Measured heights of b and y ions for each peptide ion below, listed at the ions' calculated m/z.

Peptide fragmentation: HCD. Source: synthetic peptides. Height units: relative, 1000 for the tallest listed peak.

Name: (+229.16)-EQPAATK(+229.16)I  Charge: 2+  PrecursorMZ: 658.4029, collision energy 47
#1 359.213/1000 (b1)
#2 487.271/690 (b2)
#3 489.360/220 (y2)
#4 584.324/90 (b3)
#5 590.407/210 (y3)
#6 655.361/180 (b4)
#7 661.445/170 (y4)
#8 726.398/180 (b5)
#9 732.482/80 (y5)
#10 827.446/70 (b6)
#11 829.534/290 (y6)
#12 957.593/80 (y7)

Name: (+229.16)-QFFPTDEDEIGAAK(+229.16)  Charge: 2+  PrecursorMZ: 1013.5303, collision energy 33
#1 358.229/1000 (b1)
#2 376.276/530 (y1)
#3 447.313/370 (y2)
#4 505.297/1000 (b2)
#5 518.350/170 (y3)
#6 575.371/630 (y4)
#7 652.366/930 (b3)
#8 688.456/260 (y5)
#9 817.498/330 (y6)
#10 850.466/50 (b5)
#11 932.525/110 (y7)
#12 965.493/260 (b6)
#13 1061.568/250 (y8)
#14 1094.536/60 (b7)
#15 1176.595/60 (y9)
#16 1209.562/130 (b8)
#17 1277.642/60 (y10)
#18 1338.605/120 (b9)
#19 1374.695/460 (y11)
#20 1451.689/50 (b10)
#21 1508.711/20 (b11)
#22 1521.763/120 (y12)
#23 1579.748/20 (b12)
#24 1650.785/30 (b13)
#25 1668.832/60 (y13)

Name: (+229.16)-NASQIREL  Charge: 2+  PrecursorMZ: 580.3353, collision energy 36
#1 132.102/80 (y1)
#2 344.213/200 (b1)
#3 415.250/180 (b2)
#4 417.246/120 (y3)
#5 450.267/340 (b6^2+)
#6 502.282/420 (b3)
#7 514.788/160 (b7^2+)
#8 530.330/90 (y4)
#9 630.341/1000 (b4)
#10 743.425/340 (b5)
#11 745.420/230 (y6)
#12 816.457/310 (y7)

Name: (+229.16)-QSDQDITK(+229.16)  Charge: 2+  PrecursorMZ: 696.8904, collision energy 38
#1 358.229/520 (b1)
#2 376.276/470 (y1)
#3 445.261/210 (b2)
#4 477.323/440 (y2)
#5 560.288/900 (b3)
#6 590.407/840 (y3)
#7 705.434/190 (y4)
#8 803.373/1000 (b5)
#9 833.493/480 (y5)
#10 916.457/260 (b6)
#11 948.520/150 (y6)
#12 1017.505/120 (b7)
#13 1035.552/430 (y7)

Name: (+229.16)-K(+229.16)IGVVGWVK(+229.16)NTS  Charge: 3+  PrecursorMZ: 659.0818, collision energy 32
#1 207.098/40 (y2)
#2 294.218/230 (b1^2+)
#3 321.140/20 (y3)
#4 350.760/180 (b2^2+)
#5 379.270/410 (b3^2+)
#6 428.805/1000 (b4^2+)
#7 478.339/900 (b5^2+)
#8 482.277/20 (y6^2+)
#9 506.850/680 (b6^2+)
#10 510.787/20 (y7^2+)
#11 560.322/30 (y8^2+)
#12 587.428/110 (b1)
#13 599.889/470 (b7^2+)
#14 649.423/400 (b8^2+)
#15 678.398/520 (y4)
#16 757.534/50 (b3)
#17 777.467/290 (y5)
#18 828.052/80 (b9^2+)
#19 856.602/110 (b4)
#20 955.670/70 (b5)
#21 963.546/110 (y6)
#22 1012.692/90 (b6)
#23 1020.568/330 (y7)
#24 1119.636/160 (y8)
#25 1198.771/30 (b7)
#26 1218.704/20 (y9)
#27 1275.726/30 (y10)
#28 1297.840/30 (b8)
#29 1388.810/30 (y11)